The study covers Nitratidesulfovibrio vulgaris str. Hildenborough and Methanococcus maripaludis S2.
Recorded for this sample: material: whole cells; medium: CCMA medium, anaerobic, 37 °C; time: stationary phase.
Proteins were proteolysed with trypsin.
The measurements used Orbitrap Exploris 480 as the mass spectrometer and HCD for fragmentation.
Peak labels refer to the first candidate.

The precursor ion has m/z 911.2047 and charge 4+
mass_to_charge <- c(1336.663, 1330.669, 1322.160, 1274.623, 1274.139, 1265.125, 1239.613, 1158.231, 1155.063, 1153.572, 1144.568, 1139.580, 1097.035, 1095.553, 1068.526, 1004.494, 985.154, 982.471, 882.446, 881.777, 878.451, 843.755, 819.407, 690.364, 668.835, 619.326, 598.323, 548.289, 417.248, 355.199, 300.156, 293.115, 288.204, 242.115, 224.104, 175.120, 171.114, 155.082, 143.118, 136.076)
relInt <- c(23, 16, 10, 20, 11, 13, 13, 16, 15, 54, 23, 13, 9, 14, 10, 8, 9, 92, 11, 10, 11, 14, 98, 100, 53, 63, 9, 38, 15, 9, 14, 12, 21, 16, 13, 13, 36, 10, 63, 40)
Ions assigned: 175.120 is y1, 288.204 is y2, 417.248 is y3, 548.289 is y4, 619.326 is y5, 690.364 is y6, 819.407 is y7, 982.471 is y8, 1095.553 is y9, 1239.613 is y11, 1336.663 is y12, 668.835 is y12^2, 171.114 is b2, 300.156 is b3, 598.323 is b6, 882.446 is b8, 1097.035 is b21^2, 1153.572 is b22^2, 1330.669 is b26^2, 1144.568 is b22-H2O^2, 1265.125 is b25-H2O^2, 1322.160 is b26-NH3^2, 143.118 is a2, 155.082 is PG internal, 224.104 is PGS-H2O internal, 242.115 is PGS internal, 293.115 is YE internal, 355.199 is GSLP internal, 136.076 is immonium Y
Candidate peptides:
  AVEANIFHMGEEDLGKHGIGSLPGSLYEAAMELR	90%
Mods: none
Chemical formula: C159H249N43O51S2
Calculated monoisotopic mass: 3640.7654 Da
Bonds covered: 16 of 33
Source protein: Glutamine synthetase, type I (glnA, Q725N2)
Location: 370-403
Species: Nitratidesulfovibrio vulgaris
Observed mass: 3640.790 Da